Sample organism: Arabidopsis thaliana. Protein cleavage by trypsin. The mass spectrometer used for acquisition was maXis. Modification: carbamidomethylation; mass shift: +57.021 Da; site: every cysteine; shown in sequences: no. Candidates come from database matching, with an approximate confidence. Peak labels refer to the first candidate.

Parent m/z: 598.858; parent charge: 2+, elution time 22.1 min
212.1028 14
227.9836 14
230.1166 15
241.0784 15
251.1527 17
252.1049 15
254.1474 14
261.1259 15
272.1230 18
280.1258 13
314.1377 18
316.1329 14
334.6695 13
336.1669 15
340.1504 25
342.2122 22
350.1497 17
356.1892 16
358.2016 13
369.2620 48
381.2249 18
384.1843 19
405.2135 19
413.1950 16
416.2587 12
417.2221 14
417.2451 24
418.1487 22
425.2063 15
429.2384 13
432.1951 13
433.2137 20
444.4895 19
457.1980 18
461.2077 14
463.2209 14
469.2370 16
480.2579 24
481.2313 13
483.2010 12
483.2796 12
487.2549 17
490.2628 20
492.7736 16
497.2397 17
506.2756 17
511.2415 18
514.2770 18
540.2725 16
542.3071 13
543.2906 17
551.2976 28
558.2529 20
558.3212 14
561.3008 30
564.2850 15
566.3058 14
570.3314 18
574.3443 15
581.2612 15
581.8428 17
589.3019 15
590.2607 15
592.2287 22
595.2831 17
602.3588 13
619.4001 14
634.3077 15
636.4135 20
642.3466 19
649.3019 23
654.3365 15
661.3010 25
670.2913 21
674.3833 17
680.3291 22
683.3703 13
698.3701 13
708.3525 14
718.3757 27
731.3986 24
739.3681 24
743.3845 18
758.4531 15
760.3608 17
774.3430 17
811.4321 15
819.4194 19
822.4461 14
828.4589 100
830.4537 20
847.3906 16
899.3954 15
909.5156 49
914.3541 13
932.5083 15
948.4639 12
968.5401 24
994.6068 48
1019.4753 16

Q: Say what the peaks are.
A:
mz,ion
358.20,y3-17
369.26,b3
487.25,y4-17
492.77,y9^2
542.31,y10^2
543.29,y5-18
561.30,y5
619.40,b6-17
636.41,b6
642.35,y6-18
731.40,y7
811.43,y8-17
828.46,y8
909.52,b9

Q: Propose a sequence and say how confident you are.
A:
- IVRPAVGESIR [99%]

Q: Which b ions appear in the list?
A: b3, b6 and b9.

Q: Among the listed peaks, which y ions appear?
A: y5, y7, y8, y9 and y10.

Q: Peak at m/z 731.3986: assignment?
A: The peak at m/z 731.3986 comes from y7, that is, the last 7 residues (AVGESIR), charge 1+.